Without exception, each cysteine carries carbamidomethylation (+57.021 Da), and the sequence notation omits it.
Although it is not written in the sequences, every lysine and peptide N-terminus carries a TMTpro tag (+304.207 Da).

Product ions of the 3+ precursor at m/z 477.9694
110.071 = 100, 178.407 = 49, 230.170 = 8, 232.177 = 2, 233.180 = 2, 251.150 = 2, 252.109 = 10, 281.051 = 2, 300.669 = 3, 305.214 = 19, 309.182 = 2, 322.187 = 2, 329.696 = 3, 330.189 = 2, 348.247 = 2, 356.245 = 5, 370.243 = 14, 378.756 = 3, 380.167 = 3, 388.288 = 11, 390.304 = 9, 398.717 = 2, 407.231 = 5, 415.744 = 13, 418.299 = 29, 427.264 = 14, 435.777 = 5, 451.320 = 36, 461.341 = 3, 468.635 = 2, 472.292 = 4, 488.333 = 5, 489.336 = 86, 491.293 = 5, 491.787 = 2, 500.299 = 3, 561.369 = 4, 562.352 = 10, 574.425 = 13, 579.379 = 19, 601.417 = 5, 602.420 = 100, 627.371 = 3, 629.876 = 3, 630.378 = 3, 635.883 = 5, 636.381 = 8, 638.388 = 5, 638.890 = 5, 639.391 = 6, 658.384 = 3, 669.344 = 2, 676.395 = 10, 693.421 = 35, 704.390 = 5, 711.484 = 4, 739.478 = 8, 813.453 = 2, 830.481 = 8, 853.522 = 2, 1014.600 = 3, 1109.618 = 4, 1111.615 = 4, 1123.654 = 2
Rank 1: IALHNQK, probability 99%
PTMs: only the fixed ones; Molecular formula: C52[13C]14H112N14[15N]4O16; Backbone bonds with an ion: 6 of 6; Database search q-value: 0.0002
Fragment ions:
- Imm-H, 110.071
- int. LH, 251.150
- int. HN, 252.109
- intact tag, 305.214
- int. ALH, 322.187
- b4(2+), 370.243
- int. HNQ, 380.167
- a1, 390.304
- y4-NH3(2+), 407.231
- y4(2+), 415.744
- b1, 418.299
- b5(2+), 427.264
- y1, 451.320
- a2, 461.341
- b2, 489.336
- b6(2+), 491.293
- y2-H2O, 561.369
- y2-NH3, 562.352
- a3, 574.425
- y2, 579.379
- b3, 602.420
- y3-NH3, 676.395
- y3, 693.421
- a4, 711.484
- b4, 739.478
- y4-NH3, 813.453
- y4, 830.481
- b5, 853.522
- y6, 1014.600

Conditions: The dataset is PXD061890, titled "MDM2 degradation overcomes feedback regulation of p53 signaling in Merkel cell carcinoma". Material from Homo sapiens was analysed. Digestion of the proteins employed trypsin. Measured on Orbitrap Fusion Lumos (HCD).